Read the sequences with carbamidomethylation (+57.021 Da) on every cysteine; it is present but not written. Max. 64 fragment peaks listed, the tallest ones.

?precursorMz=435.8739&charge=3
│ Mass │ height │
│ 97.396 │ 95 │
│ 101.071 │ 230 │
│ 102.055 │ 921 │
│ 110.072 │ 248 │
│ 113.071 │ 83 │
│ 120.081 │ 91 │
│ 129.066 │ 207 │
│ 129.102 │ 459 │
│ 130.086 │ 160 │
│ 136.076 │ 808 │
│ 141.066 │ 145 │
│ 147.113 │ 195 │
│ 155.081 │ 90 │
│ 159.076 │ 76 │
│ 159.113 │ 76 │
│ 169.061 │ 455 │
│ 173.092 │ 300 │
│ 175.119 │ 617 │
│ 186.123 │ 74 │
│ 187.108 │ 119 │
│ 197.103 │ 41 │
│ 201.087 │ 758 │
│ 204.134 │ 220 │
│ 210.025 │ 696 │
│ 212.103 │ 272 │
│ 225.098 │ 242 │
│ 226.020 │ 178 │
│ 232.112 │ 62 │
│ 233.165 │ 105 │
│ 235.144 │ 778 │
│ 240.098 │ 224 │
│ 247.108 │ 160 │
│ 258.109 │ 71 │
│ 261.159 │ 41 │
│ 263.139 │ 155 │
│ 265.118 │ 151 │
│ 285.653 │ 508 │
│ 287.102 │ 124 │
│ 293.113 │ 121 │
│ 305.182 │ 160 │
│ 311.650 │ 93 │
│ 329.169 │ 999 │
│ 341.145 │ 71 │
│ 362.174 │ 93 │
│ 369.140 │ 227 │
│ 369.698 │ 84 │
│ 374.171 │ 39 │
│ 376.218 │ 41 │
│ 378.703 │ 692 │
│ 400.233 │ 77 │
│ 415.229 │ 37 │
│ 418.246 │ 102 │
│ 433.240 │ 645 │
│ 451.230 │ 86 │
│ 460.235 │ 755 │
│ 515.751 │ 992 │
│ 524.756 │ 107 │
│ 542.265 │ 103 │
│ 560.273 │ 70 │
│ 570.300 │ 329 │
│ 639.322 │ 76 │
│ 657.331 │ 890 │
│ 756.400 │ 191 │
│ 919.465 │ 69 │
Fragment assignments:
101.071 → internal GA-28
102.055 → a1
110.072 → Imm-H
129.066 → internal GA
129.102 → y1-18
130.086 → y1-17
136.076 → Imm-Y
147.113 → y1
155.081 → internal AT-18
159.076 → a2
169.061 → b2-18
173.092 → internal AT
186.123 → y2-18
187.108 → y2-17
197.103 → internal SH-28
201.087 → internal AE
204.134 → y2
225.098 → internal SH
235.144 → internal YV-28
240.098 → b3-18
258.109 → b3
263.139 → internal YV
265.118 → internal EY-28
285.653 → y6^2
293.113 → internal EY
305.182 → y3
329.169 → y7^2
369.140 → b4-18
369.698 → y8-18^2
376.218 → y4
378.703 → y8^2
415.229 → y5-18
433.240 → y5
451.230 → y9-18^2
460.235 → y9^2
515.751 → y10-18^2
524.756 → y10^2
560.273 → y11^2
570.300 → y6
639.322 → y7-18
657.331 → y7
756.400 → y8
919.465 → y9
ID: EGAEYVSHGATGK (0.99)
Chemical formula: C55H84N16O21; Calculated monoisotopic mass: 1304.5997 Da; Mass error: +0.1 ppm; From protein: argininosuccinate synthase (PLOB_00000660, A0ABN8N4B7); Position in protein: 110-122; Precursor neutral mass: 1304.600 Da

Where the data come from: The sample is from Porites lobata. Cleavage enzyme: trypsin. Fragmentation by HCD; spectra measured on Q Exactive.